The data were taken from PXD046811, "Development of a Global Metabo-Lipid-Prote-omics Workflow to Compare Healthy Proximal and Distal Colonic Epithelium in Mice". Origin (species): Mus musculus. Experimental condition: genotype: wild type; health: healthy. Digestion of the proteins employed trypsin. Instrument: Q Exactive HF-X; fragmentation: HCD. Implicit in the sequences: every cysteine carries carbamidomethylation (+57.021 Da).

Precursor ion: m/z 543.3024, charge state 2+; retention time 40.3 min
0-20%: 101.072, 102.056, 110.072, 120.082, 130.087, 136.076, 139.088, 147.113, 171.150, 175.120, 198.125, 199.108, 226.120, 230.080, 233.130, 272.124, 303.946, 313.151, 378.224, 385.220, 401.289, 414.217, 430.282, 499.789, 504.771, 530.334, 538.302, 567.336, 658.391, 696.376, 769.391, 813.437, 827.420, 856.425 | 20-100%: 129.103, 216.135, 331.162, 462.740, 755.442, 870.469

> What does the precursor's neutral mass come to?
1084.590 Da, obtained as 2 × (m/z − 1.00728).

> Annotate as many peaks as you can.
175.120 is y1, 401.289 is y3, 530.334 is y4, 658.391 is y5, 755.442 is y6, 378.224 is y6^2, 870.469 is y7, 499.789 is y8^2, 216.135 is b2, 331.162 is b3, 198.125 is b2-18, 199.108 is b2-17, 313.151 is b3-18, 226.120 is PQ internal, 101.072 is Imm-Q, 102.056 is Imm-E

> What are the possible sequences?
SKDPQEILR
Match probability: 99%
Other possibilities: none found
Probable co-eluting peptide: YPMEHGVVR [z=2] - 430.282 is y4, 567.336 is y5, 696.376 is y6, 827.420 is y7